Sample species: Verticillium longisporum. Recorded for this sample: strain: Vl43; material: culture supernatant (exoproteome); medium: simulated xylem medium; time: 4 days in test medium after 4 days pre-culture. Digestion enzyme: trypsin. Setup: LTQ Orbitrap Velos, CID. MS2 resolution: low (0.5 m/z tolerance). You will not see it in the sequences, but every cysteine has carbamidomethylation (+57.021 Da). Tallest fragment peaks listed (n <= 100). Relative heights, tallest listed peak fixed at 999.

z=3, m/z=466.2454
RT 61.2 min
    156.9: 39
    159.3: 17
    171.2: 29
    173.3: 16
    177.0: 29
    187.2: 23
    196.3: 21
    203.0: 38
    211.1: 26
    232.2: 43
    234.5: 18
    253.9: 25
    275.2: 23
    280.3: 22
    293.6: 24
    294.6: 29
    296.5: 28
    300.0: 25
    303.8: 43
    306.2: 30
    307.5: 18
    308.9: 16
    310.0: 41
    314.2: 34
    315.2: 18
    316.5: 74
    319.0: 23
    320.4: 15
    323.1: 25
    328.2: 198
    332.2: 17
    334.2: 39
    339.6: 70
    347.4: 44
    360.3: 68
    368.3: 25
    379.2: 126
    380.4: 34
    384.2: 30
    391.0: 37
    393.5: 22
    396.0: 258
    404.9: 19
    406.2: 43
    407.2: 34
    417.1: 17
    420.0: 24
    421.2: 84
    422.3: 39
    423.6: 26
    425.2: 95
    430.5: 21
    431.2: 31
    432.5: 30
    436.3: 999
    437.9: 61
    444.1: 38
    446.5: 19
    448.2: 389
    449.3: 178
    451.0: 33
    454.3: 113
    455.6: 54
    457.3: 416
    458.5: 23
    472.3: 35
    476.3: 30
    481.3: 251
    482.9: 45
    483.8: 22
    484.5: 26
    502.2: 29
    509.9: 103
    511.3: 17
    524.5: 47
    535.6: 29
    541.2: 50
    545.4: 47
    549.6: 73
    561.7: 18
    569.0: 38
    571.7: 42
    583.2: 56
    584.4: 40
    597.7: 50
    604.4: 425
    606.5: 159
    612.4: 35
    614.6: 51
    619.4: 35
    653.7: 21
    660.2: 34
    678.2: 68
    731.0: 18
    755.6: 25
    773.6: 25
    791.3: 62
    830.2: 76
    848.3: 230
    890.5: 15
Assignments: 232.2 is y2, 379.2 is y3, 421.2 is b4, 436.3 is y4, 481.3 is b10(2+), 509.9 is b11(2+), 606.5 is y6, 791.3 is b8, 848.3 is b9
Interpretation: DSFASGILGLGFGR (99%)
Molecular formula: C63H97N17O19
Calculated monoisotopic mass: 1395.7147 Da
Share of listed intensity explained: 30%
Cleavages seen: 6 of 13
Precursor neutral mass: 1395.714 Da
Stretches of unproven order: D1-A4, S5-L8, G13-R14